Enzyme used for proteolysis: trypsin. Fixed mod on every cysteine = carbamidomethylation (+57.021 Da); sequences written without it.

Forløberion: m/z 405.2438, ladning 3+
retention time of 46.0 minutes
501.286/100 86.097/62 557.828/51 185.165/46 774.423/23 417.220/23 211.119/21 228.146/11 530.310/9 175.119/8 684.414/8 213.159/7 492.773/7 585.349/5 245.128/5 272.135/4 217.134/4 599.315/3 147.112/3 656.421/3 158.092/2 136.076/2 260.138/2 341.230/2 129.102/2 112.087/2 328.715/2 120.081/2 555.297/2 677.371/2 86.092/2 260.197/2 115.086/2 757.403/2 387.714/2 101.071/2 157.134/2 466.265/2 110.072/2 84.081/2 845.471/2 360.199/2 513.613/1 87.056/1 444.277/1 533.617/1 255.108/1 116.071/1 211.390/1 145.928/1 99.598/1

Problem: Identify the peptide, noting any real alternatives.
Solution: VIARPFIGANR (confidence 0.99)

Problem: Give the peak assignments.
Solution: 175.119 y1 +R; 360.199 y3 +AN; 417.220 y4 +G; 677.371 y6 +FI; 774.423 y7 +P; 387.714 y7^2; 501.286 y9^2 +AR; 557.828 y10^2 +I; 213.159 b2 +VI; 684.414 b6; 158.092 y1-NH3; 272.135 y2-NH3; 757.403 y7-NH3; 492.773 y9-NH3^2; 185.165 a2; 656.421 a6; 217.134 PF-CO internal; 228.146 AR internal; 245.128 PF internal; 341.230 IAR internal; 86.097 immonium L/I; 87.056 immonium N; 112.087 immonium R-NH3; 120.081 immonium F

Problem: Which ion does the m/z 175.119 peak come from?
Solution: For m/z 175.119, the assignment is y1: the last residue (R), charge 1+.

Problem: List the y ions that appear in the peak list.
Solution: y1, y3, y4, y6, y7, y9 and y10.

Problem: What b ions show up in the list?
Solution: b2 and b6.

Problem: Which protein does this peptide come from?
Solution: Phosphopentomutase (deoB, A0AAE7P4R6, Helicobacter pylori), residues 211 to 221.